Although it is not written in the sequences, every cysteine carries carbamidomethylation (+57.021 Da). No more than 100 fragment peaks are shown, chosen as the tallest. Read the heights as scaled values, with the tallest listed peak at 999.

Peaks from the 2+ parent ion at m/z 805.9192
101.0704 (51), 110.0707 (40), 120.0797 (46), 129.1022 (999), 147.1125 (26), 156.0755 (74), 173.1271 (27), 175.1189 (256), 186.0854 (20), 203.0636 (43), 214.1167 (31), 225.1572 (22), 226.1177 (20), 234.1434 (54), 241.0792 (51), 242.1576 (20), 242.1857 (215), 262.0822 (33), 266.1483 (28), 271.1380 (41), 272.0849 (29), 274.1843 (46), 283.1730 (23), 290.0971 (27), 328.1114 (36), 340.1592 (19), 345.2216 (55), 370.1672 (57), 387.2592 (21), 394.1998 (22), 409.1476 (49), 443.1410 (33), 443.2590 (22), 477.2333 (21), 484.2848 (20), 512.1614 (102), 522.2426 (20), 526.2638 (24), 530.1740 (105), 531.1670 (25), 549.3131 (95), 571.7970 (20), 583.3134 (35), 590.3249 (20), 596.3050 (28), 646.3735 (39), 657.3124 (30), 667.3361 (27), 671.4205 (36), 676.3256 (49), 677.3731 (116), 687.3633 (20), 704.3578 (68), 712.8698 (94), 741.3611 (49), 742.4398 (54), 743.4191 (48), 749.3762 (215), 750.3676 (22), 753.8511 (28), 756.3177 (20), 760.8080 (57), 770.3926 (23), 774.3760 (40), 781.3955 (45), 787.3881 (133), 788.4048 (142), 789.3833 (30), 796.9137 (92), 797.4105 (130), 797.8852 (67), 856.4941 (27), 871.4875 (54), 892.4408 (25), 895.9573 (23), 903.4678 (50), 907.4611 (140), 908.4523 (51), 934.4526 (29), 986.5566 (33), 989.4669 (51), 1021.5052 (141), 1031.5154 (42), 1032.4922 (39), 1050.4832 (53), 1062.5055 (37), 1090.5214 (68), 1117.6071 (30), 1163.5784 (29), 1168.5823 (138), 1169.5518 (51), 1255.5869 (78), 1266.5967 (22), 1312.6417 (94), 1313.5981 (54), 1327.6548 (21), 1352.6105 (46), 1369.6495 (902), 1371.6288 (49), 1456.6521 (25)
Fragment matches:
175.1189 y1
345.2216 y3
549.3131 y5
677.3731 y6
907.4611 y8
1021.5052 y9
1168.5823 y10
1255.5869 y11
1312.6417 y12
1369.6495 y13
749.3762 y14++
242.1857 b2
443.2590 b5
590.3249 b6
934.4526 b9
1062.5055 b10
1266.5967 b12
789.3833 y7-NH3
1352.6105 y13-NH3
676.3256 y13-H2O++
225.1572 b2-NH3
788.4048 b8-NH3
796.9137 parent-H2O++
797.4105 parent-NH3++
186.0854 int. QG
101.0704 Q immonium
120.0797 F immonium
Peptide call: LKGGSFNTEQGFGLR
Confidence in the match: confident, 99%
Also possible: -
Modified residues: none
Elemental formula: C71H111N21O22
Precursor error: +1.6 ppm
Intensity explained: 45%
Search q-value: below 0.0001
Neutral mass: 1609.824 Da
Order not fixed by the main ion series: T8-E9, G11-F12, G13-L14

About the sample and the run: The proteins underwent trypsin digestion. Instrument: Orbitrap Exploris 480, HCD.